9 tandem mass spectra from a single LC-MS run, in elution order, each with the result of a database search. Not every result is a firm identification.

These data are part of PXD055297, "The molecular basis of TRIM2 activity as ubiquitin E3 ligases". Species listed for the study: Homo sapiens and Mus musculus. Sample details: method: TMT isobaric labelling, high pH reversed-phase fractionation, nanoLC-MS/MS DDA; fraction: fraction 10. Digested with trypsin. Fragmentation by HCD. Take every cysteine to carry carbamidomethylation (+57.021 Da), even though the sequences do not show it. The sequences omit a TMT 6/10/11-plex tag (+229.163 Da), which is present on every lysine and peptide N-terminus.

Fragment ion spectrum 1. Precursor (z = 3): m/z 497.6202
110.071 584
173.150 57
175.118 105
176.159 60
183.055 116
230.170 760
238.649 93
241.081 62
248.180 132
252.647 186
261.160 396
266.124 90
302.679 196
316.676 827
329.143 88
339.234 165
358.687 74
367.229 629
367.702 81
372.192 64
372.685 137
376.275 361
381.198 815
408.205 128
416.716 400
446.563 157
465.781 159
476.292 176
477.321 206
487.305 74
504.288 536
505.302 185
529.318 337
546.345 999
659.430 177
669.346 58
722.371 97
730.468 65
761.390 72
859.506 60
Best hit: HHQEALS(-18.01)TK
Certainty: 90%
Modifications: dehydration on S7
Formula: C60[13C]8H109N17[15N]2O18
Monoisotopic mass: 1489.8407 Da
Bond coverage: 8 of 8
What each peak is: 376.275 [y1], 477.321 [y2], 546.345 [y3], 659.430 [y4], 730.468 [y5], 859.506 [y6], 367.229 [b1], 504.288 [b2], 252.647 [b2++], 316.676 [b3++], 761.390 [b4], 381.198 [b4++], 416.716 [b5++], 529.318 [y3-NH3], 372.192 [b4-H2O++], 372.685 [b4-NH3++], 408.205 [b5-NH3++], 339.234 [a1], 476.292 [a2], 266.124 [internal HQ], 329.143 [internal QEA], 110.071 [immonium H], 230.170 [whole tag]

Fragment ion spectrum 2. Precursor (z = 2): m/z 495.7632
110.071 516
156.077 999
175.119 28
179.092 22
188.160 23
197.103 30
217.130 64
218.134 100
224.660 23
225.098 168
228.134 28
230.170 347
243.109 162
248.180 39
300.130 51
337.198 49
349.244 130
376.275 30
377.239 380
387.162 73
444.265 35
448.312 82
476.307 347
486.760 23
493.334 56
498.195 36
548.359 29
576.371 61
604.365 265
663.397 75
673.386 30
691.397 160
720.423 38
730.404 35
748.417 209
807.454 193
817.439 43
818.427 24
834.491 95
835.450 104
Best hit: FVQSGSH
Certainty: 99%
Modifications: only the fixed ones
Formula: C41[13C]4H68N11[15N]O13
Monoisotopic mass: 989.5133 Da
Bond coverage: 6 of 6
What each peak is: 156.077 [y1], 243.109 [y2], 300.130 [y3], 387.162 [y4], 377.239 [b1], 476.307 [b2], 604.365 [b3], 691.397 [b4], 748.417 [b5], 835.450 [b6], 225.098 [y2-H2O], 498.195 [y5-NH3], 673.386 [b4-H2O], 730.404 [b5-H2O], 817.439 [b6-H2O], 818.427 [b6-NH3], 349.244 [a1], 448.312 [a2], 576.371 [a3], 720.423 [a5], 807.454 [a6], 486.760 [precursor-H2O++], 228.134 [internal VQ], 110.071 [immonium H], 230.170 [whole tag]

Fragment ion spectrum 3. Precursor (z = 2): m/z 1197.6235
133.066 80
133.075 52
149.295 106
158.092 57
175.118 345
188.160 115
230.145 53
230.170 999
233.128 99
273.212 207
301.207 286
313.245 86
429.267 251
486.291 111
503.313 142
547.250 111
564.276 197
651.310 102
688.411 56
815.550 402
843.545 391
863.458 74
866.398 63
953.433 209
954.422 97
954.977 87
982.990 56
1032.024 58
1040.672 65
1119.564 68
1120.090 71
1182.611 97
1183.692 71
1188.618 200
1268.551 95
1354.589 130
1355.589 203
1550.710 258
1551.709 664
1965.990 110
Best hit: AQGKPVSGQESSQSPYER as its M+1 isotope
Certainty: 85%
Runners-up: AQGKPVSGQ(+0.98)ESSQSPYER [5%]
The extra dalton could be deamidation or an isotope peak.
Modifications: only the fixed ones
Formula: C96[13C]8H167N27[15N]2O35
Monoisotopic mass: 2392.2388 Da
Bond coverage: 10 of 17
What each peak is (first sequence): 175.118 [y1], 564.276 [y4], 651.310 [y5], 866.398 [y7], 953.433 [y8], 1354.589 [y12], 1550.710 [y14], 982.990 [y16++], 301.207 [b1], 429.267 [b2], 486.291 [b3], 843.545 [b4], 158.092 [y1-NH3], 547.250 [y4-NH3], 863.458 [b13-NH3++], 273.212 [a1], 815.550 [a4], 1188.618 [precursor-NH3++], 230.170 [whole tag], 1355.589 [y12 M+1], 1551.709 [y14 M+1]

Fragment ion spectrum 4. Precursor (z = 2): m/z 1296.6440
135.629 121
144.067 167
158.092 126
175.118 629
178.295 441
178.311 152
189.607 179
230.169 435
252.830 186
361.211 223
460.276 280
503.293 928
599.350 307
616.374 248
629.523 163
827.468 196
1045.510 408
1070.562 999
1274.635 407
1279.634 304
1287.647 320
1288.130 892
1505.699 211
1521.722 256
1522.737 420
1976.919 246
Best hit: MVRPNQDGTLIASCSNDQTVR as its M+1 isotope
Certainty: 90%
Modifications: only the fixed ones
Formula: C102[13C]4H180N33[15N]O37S2
Monoisotopic mass: 2590.2795 Da
Bond coverage: 7 of 20
What each peak is: 175.118 [y1], 503.293 [y4], 1521.722 [y14], 361.211 [b1], 460.276 [b2], 616.374 [b3], 827.468 [b5], 1070.562 [b7], 158.092 [y1-NH3], 599.350 [b3-NH3], 1287.647 [precursor-NH3++], 230.169 [whole tag], 1522.737 [y14 M+1]

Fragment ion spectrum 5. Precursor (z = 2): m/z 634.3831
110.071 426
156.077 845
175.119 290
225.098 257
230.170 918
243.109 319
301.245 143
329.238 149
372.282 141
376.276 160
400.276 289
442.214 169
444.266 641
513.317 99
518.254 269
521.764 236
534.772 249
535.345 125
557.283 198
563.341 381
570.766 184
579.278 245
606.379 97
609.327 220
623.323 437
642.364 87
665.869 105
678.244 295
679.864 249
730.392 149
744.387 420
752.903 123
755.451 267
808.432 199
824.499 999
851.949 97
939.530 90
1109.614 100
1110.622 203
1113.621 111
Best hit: VDPTLPVAAR
Certainty: 99%
Modifications: only the fixed ones
Formula: C54[13C]4H99N14[15N]O16
Monoisotopic mass: 1266.7499 Da
Bond coverage: 5 of 9
What each peak is: 175.119 [y1], 513.317 [y5], 824.499 [y8], 939.530 [y9], 329.238 [b1], 444.266 [b2], 642.364 [b4], 755.451 [b5], 301.245 [a1], 230.170 [whole tag]

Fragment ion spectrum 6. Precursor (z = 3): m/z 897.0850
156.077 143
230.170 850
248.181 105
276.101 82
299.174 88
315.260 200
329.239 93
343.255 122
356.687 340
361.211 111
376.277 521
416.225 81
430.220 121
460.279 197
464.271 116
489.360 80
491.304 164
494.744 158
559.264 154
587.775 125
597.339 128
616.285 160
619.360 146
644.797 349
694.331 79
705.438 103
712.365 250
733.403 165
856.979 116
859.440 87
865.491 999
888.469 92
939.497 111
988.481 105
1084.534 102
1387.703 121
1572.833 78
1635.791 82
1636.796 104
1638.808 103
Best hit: MVHDFEEGGGVAM(+15.99)GMYNQDK
Certainty: 95%
Modifications: oxidation on M13
Formula: C109[13C]8H179N27[15N]2O37S3
Monoisotopic mass: 2688.2388 Da
Bond coverage: 16 of 19
What each peak is: 376.277 [y1], 491.304 [y2], 619.360 [y3], 733.403 [y4], 1084.534 [y7], 361.211 [b1], 460.279 [b2], 597.339 [b3], 299.174 [b3++], 712.365 [b4], 356.687 [b4++], 859.440 [b5], 430.220 [b5++], 988.481 [b6], 494.744 [b6++], 559.264 [b7++], 587.775 [b8++], 616.285 [b9++], 644.797 [b10++], 694.331 [b11++], 276.101 [internal AM(+15.99)G], 230.170 [whole tag]

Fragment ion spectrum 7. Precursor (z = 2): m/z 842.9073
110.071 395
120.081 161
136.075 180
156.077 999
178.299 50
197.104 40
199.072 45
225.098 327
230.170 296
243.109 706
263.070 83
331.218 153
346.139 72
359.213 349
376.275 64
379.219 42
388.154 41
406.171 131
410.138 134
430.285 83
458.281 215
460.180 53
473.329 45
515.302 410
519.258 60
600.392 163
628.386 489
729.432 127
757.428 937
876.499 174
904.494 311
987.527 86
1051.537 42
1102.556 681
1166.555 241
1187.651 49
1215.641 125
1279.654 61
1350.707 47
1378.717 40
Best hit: EVGIEFM(+15.99)DLYSH
Certainty: 99%
Modifications: oxidation on M7
Formula: C73[13C]4H114N15[15N]O24S
Monoisotopic mass: 1683.8017 Da
Bond coverage: 11 of 11
What each peak is: 156.077 [y1], 243.109 [y2], 406.171 [y3], 519.258 [y4], 359.213 [b1], 458.281 [b2], 515.302 [b3], 628.386 [b4], 757.428 [b5], 904.494 [b6], 1051.537 [b7], 1166.555 [b8], 1279.654 [b9], 225.098 [y2-H2O], 1102.556 [b8-CH4SO], 1215.641 [b9-CH4SO], 1378.717 [b10-CH4SO], 331.218 [a1], 430.285 [a2], 600.392 [a4], 729.432 [a5], 876.499 [a6], 263.070 [internal M(+15.99)D], 410.138 [internal FM(+15.99)D], 110.071 [immonium H], 120.081 [immonium F], 136.075 [immonium Y], 230.170 [whole tag]

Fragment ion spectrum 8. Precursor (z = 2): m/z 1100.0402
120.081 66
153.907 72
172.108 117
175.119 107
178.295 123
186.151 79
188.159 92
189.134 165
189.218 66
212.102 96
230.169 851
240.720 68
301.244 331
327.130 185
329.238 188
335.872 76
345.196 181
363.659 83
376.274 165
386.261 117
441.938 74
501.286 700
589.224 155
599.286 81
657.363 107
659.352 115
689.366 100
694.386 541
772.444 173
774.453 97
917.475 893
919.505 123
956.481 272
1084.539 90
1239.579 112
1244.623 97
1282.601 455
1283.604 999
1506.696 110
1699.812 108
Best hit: VGDTSLDPNDFDFTVTGR(+14.02)
Certainty: 40%
Runners-up: none of these [60%]
What each peak is: 189.134 [y1], 694.386 [y6], 956.481 [y8], 1282.601 [y11], 329.238 [b1], 386.261 [b2], 501.286 [b3], 689.366 [b5], 917.475 [b7], 172.108 [y1-NH3], 301.244 [a1], 212.102 [internal PN], 327.130 [internal DPN], 589.224 [internal PNDFD], 120.081 [immonium F], 230.169 [whole tag]

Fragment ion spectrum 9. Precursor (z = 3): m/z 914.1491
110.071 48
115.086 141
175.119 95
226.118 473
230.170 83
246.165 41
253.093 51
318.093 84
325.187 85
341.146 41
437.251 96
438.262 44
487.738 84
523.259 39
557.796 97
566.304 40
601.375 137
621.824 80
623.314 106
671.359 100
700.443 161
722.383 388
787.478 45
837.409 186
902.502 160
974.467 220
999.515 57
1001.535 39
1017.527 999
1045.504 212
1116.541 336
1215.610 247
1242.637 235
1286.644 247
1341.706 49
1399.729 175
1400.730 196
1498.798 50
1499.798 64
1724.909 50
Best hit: not identified